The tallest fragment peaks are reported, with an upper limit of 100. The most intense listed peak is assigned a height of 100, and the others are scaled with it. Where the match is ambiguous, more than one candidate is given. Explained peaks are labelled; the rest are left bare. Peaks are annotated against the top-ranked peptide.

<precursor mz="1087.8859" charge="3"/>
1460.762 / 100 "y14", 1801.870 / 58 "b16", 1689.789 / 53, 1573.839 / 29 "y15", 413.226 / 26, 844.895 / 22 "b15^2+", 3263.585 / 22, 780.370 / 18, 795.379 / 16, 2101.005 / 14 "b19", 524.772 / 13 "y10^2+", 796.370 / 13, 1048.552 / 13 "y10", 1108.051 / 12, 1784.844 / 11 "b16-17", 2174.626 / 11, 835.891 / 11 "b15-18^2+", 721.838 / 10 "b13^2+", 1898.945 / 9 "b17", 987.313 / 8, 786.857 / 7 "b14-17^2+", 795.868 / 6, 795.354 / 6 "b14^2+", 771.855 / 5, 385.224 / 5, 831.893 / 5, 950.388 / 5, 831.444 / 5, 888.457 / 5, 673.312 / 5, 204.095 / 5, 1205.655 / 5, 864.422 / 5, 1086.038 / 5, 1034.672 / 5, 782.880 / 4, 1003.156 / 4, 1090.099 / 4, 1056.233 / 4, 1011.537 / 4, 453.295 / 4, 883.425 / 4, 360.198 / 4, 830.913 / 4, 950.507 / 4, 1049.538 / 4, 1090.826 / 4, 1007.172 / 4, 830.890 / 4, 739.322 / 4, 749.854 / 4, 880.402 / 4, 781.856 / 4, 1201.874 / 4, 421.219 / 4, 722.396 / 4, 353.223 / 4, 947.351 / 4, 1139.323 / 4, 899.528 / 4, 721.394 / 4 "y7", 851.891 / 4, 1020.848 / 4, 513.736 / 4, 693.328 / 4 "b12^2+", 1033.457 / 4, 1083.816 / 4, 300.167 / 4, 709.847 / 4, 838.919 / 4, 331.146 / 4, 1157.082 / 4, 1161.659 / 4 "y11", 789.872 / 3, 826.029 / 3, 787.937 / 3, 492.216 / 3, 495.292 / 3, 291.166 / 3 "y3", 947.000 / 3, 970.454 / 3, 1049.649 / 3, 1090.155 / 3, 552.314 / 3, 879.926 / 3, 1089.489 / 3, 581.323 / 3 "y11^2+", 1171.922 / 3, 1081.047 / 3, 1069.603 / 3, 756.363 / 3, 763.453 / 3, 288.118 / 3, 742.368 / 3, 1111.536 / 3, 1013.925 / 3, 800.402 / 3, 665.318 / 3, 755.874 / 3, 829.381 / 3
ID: VNLIGEHTDYNEGFVLPMALPMVTVMVGSK
Probability: 90%
Modified residues: none
Elemental formula: C146H233N35O43S3
Calculated mass: 3260.6284 Da
Share of listed intensity explained: 41%
Backbone bonds with an ion: 10 of 29
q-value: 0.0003
Stretches of unproven order: V1-E12, M18-A19, P21-V23, T24-V27, G28-K30

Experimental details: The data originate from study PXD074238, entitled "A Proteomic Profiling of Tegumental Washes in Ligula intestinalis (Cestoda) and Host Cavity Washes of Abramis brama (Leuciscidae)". Experimental condition: extract: PBS wash with protease inhibitors. The peptides come from proteins digested with trypsin. The peptides were measured on timsTOF Pro.